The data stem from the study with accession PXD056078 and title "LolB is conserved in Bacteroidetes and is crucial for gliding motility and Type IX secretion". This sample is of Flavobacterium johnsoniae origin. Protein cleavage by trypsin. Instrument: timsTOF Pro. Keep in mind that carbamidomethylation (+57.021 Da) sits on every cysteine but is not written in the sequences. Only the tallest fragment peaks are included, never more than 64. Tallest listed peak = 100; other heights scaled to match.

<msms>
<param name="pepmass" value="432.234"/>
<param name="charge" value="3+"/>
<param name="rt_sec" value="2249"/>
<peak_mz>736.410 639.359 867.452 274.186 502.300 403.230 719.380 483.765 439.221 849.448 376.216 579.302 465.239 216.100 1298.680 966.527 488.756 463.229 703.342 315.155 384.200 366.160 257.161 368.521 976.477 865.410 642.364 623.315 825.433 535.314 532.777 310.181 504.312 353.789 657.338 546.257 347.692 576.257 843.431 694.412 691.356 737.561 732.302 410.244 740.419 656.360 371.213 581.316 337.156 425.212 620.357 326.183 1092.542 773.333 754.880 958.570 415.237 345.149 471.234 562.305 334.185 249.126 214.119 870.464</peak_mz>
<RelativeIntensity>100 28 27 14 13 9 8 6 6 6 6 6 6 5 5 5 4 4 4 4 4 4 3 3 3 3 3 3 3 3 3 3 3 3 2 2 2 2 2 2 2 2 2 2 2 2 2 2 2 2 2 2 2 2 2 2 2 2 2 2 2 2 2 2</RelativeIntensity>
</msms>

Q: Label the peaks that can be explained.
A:
214.119 → internal-NV
216.100 → internal-TN
257.161 → y2-NH3
274.186 → y2
366.160 → internal-MPH
403.230 → y3
410.244 → b4-H2O
463.229 → internal-PHVE
483.765 → y8++
502.300 → y4
639.359 → y5
719.380 → y6-NH3
736.410 → y6
849.448 → y7-H2O
867.452 → y7
966.527 → y8

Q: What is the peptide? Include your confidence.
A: LTNVMPHVEVR
Confidence in the match: high, 99%

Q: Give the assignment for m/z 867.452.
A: The peak at m/z 867.452 is the ion y7, which here means the last 7 residues (MPHVEVR), charge 1+.

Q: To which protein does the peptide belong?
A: Small ribosomal subunit protein uS7 (rpsG, A5FMY4), residues 68 to 78.

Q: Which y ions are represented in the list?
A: y2, y3, y4, y5, y6, y7 and y8.